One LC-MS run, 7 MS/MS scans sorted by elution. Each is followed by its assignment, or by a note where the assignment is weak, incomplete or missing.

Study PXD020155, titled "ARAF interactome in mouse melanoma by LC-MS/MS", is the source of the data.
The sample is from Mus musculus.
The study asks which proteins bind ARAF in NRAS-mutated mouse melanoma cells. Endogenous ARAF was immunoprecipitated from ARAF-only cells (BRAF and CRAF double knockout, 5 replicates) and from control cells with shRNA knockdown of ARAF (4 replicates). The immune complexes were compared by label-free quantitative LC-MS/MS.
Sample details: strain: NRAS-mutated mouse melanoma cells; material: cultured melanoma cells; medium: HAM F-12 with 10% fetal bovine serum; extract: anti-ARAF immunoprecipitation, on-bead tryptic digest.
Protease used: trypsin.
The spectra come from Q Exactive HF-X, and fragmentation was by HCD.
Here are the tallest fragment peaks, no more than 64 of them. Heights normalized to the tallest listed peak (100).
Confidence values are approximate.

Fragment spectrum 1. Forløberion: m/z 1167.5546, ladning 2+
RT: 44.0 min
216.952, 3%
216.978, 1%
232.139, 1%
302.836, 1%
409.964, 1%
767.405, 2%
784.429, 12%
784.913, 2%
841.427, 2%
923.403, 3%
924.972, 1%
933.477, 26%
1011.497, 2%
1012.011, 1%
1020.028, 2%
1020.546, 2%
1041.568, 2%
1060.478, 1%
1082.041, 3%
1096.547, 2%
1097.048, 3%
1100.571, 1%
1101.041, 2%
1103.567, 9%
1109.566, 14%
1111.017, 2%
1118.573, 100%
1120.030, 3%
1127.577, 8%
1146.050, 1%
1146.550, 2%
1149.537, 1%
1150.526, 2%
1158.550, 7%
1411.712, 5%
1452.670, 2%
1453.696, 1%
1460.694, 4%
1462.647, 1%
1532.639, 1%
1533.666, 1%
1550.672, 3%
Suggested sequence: TLSS[+79.9663]PSNRPSGEASVPPTSAVGR 65% or TLS[+79.9663]SPSNRPSGEASVPPTSAVGR 10%
Positional isomers that this scan does not fully resolve.
Labelled peaks (top candidate):
y2 232.139
y8-NH3 767.405
y8 784.429
y17^2+ 841.427
b8 923.403
y19-NH3^2+ 924.972
y19^2+ 933.477
y21-H3PO4^2+ 1011.497
y11 1041.568
y21^2+ 1060.478
p-H3PO4^2+ 1118.573
p-H2O^2+ 1158.550
y15 1411.712
b15-NH3 1533.666
b15 1550.672

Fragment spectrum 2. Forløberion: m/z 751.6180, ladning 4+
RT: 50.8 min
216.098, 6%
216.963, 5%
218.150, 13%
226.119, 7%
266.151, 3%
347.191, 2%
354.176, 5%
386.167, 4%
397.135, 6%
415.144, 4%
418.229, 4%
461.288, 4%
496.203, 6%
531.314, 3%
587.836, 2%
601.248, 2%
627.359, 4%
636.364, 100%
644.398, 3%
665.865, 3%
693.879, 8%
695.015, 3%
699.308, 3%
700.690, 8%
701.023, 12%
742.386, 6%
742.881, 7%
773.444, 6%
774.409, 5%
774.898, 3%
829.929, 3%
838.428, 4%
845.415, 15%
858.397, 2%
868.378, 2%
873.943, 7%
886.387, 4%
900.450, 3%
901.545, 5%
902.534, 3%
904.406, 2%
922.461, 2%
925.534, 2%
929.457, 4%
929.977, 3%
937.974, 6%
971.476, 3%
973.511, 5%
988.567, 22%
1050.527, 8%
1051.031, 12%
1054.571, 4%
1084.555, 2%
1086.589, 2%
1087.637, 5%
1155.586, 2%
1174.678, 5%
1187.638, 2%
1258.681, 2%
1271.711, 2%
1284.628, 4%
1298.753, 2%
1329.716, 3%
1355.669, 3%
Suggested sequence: NTSTINN[+0.9840]GTPQQAQSMAATIKPGDDWKK 75% or NTSTIN[+0.9840]NGTPQQAQSMAATIKPGDDWKK 15%
Positional isomers that this scan does not fully resolve.
Labelled peaks (top candidate):
b2 216.098
internal PQQ 354.176
b4-H2O 386.167
y3 461.288
internal PGDDWK 699.308
y19^3+ 700.690
y19^3+ iso1 701.023
y15^2+ 838.428
y7 845.415
y16^2+ 873.943
b9-H2O 886.387
b9 904.406
y17-NH3^2+ 929.457
y17^2+ 937.974
y8 973.511
y19^2+ 1050.527
y19^2+ iso1 1051.031
y9 1086.589
y10 1187.638
y11 1258.681
y12 1329.716

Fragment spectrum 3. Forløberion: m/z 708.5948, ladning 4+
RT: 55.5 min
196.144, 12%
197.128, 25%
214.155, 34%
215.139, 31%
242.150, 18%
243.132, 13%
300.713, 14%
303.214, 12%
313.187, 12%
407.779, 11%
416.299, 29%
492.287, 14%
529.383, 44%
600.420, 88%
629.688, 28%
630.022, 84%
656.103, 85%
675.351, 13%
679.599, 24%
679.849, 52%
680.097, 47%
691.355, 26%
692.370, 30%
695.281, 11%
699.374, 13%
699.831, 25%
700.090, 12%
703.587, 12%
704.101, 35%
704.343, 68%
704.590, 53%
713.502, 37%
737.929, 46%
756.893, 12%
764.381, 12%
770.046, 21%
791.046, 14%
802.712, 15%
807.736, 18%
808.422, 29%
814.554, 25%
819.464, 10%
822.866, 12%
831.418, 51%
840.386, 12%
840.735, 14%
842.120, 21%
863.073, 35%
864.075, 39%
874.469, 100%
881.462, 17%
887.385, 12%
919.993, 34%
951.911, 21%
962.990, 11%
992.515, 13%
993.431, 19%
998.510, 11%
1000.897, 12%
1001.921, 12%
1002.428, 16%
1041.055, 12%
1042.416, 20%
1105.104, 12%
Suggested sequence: QLALEEQHEREGS[+79.9663]GDEETLALLKR 45% or QLALEEQHEREGSGDEET[+79.9663]LALLKR 5%
Positional isomers that this scan does not fully resolve.
Labelled peaks (top candidate):
a2 214.155
b2 242.150
y5^2+ 300.713
y2 303.214
b3 313.187
y7^2+ 407.779
y3 416.299
y4 529.383
y5 600.420
p-H2O^4+ 704.101
p-NH3^4+ 704.343
p-NH3^4+ iso1 704.590
y6 713.502
y20^3+ 802.712
y7 814.554
y22^3+ 864.075
b17-NH3^2+ 1000.897

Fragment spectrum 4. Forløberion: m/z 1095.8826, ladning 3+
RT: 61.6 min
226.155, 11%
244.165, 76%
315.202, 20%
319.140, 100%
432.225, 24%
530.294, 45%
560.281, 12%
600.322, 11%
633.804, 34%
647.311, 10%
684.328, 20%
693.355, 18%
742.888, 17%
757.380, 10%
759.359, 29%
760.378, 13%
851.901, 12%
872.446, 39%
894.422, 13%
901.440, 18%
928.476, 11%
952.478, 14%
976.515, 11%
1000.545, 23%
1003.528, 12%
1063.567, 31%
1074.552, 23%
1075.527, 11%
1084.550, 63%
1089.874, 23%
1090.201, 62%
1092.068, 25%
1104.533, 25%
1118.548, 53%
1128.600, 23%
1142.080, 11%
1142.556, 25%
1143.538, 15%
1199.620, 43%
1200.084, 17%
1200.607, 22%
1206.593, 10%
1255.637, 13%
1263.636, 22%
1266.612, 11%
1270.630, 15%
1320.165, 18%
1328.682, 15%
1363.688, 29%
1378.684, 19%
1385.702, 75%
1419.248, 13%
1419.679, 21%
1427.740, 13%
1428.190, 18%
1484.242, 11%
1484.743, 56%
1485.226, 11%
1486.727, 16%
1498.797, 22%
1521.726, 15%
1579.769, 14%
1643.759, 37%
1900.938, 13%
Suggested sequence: NGFIQSLKDDPSQSANVVGEAQKLNDSQAPK 75%
Labelled peaks:
y2-H2O 226.155
y2 244.165
y3 315.202
b3 319.140
b4 432.225
y5 530.294
b5 560.281
y11^2+ 600.322
b6 647.311
y13^2+ 693.355
y14^2+ 742.888
y7 759.359
b16^2+ 851.901
y8 872.446
b17^2+ 901.440
y18^2+ 928.476
y9 1000.545
b9 1003.528
y21^2+ 1084.550
p-H2O^3+ 1089.874
p-NH3^3+ 1090.201
b10 1118.548
y10 1128.600
y22^2+ 1142.080
b22^2+ 1143.538
y11 1199.620
b24-NH3^2+ 1255.637
y24^2+ 1263.636
y25^2+ 1320.165
y12 1328.682
y26^2+ 1363.688
b26^2+ 1378.684
y13 1385.702
y28^2+ 1484.242
b29^2+ 1521.726
b18 1900.938

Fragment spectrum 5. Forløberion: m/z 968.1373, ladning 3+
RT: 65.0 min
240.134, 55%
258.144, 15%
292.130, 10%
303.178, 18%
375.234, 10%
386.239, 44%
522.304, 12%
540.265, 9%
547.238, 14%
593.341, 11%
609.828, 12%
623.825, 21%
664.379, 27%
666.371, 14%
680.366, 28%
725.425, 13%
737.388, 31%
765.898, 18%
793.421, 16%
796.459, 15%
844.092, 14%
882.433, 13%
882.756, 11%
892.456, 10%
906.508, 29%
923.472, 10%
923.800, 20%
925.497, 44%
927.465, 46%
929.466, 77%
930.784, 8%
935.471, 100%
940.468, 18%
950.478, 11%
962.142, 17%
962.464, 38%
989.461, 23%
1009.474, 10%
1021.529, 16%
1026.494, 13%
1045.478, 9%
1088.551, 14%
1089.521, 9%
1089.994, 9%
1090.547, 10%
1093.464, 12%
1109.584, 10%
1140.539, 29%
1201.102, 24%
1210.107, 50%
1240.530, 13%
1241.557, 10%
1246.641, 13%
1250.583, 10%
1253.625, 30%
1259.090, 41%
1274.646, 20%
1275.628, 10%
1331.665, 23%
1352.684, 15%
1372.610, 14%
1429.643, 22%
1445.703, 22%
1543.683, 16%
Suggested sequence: KEKPELAEPSHLNGPSS[+79.9663]DLEAAFLSR 95% or KEKPELAEPSHLNGPS[+79.9663]SDLEAAFLSR 5%
Positional isomers that this scan does not fully resolve.
Labelled peaks (top candidate):
b2-H2O 240.134
b2 258.144
y3 375.234
b3 386.239
y4 522.304
internal PELAE 540.265
y5 593.341
b11^2+ 623.825
y6 664.379
b12^2+ 680.366
b6 725.425
b13^2+ 737.388
b14^2+ 765.898
y7 793.421
b7 796.459
b17-H3PO4^2+ 892.456
y8 906.508
b8 925.497
p-H3PO4^3+ 935.471
y18-H3PO4^2+ 940.468
p-H2O^3+ 962.142
p-NH3^3+ 962.464
y18^2+ 989.461
y9 1021.529
y19-NH3^2+ 1045.478
y10-H3PO4 1090.547
b10 1109.584
y23-H3PO4^2+ 1210.107
b11 1246.641
y23-NH3^2+ 1250.583
y23^2+ 1259.090
y12-H3PO4 1274.646
y13-H3PO4 1331.665
y12 1372.610
y13 1429.643
y14-H3PO4 1445.703
y14 1543.683

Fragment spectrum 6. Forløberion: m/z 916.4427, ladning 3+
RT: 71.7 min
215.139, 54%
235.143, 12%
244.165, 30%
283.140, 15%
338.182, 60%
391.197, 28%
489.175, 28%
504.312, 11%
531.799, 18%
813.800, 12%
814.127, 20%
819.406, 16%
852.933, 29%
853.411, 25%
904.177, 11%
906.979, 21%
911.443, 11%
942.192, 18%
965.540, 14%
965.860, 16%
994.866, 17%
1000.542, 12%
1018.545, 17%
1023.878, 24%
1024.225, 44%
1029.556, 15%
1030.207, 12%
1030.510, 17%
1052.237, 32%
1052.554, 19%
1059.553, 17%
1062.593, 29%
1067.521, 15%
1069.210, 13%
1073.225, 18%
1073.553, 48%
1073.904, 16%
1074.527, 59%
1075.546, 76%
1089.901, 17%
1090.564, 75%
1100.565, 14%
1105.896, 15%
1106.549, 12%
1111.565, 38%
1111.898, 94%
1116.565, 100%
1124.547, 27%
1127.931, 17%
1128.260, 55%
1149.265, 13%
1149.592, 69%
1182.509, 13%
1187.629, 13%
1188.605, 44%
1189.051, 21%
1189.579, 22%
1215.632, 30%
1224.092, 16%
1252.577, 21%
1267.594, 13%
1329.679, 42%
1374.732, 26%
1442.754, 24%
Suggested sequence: AAASAQTSSAVETLPMMPPQSAPIQPK + a potassium ion in place of a proton (+37.956 Da) (site open) 40%
Labelled peaks:
y2 244.165
b4-H2O 283.140
y10^2+ 531.799
y9 965.540
y19^2+ 1030.510
y10 1062.593
y21^2+ 1124.547
y23^2+ 1224.092
y24^2+ 1267.594

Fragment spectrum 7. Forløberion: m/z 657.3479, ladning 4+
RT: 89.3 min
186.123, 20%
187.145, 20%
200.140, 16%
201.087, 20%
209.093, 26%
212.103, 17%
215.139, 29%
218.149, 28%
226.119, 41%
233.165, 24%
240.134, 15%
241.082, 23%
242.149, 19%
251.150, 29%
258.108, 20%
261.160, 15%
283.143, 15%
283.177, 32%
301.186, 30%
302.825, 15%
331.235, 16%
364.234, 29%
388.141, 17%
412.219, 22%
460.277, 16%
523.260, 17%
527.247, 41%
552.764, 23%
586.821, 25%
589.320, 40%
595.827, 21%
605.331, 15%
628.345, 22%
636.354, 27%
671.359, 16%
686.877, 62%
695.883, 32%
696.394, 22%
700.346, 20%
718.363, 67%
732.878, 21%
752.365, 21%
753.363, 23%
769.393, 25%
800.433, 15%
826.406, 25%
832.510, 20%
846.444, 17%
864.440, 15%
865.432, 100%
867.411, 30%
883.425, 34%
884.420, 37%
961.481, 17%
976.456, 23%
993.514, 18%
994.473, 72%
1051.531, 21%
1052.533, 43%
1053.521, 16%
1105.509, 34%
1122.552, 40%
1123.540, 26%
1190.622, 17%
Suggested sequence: KYADKLIAEGTVTLQEFEEEIAK picked at isotope +1 90%
Labelled peaks:
y2-H2O 200.140
y2 218.149
internal AEG 258.108
y3 331.235
y4 460.277
y9-H2O^2+ 552.764
b11-H2O^2+ 586.821
y5 589.320
b11^2+ 595.827
b12-H2O^2+ 636.354
b13-H2O^2+ 686.877
b13^2+ 695.883
y6-H2O 700.346
y6 718.363
y7 865.432
y8-H2O 976.456
y8 994.473
y9-NH3 1105.509